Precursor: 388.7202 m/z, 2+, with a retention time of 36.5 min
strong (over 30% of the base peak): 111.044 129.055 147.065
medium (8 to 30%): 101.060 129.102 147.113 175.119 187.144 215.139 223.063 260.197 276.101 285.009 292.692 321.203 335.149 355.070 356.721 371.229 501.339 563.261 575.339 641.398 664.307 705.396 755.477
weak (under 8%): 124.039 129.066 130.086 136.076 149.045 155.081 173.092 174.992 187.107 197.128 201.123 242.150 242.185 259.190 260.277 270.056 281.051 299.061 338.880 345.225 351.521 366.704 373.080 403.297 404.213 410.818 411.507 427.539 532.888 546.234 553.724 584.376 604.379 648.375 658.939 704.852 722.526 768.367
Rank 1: AGM[+15.9949]LQLK
Confidence in the match: probable
Elemental formula: C33H61N9O10S; Precursor mass error: -0.5 ppm; Cleavages seen: 5 of 6; Protein: Phosphoserine aminotransferase (CHLRE_07g331550v5, A8IH03); Measured neutral mass: 775.426 Da
Assigned peaks: y1 (147.113), y2 (260.197), y4 (501.339), y5 (648.375), y6 (705.396), b2 (129.066), b3 (276.101), y1-H2O (129.102), y1-NH3 (130.086), y2-H2O (242.185), y3-NH3 (371.229), y5-CH4SO (584.376), y6-CH4SO (641.398), precursor-CH4SO++ (356.721)

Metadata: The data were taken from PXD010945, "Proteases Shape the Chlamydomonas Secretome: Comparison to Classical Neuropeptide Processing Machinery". This sample is of Chlamydomonas reinhardtii origin. Sample conditions: material: soluble secretome of mating gametes; extract: SDS-PAGE gel slice, tryptic digest. For digestion, trypsin was used. The mass spectrometer was Orbitrap Fusion.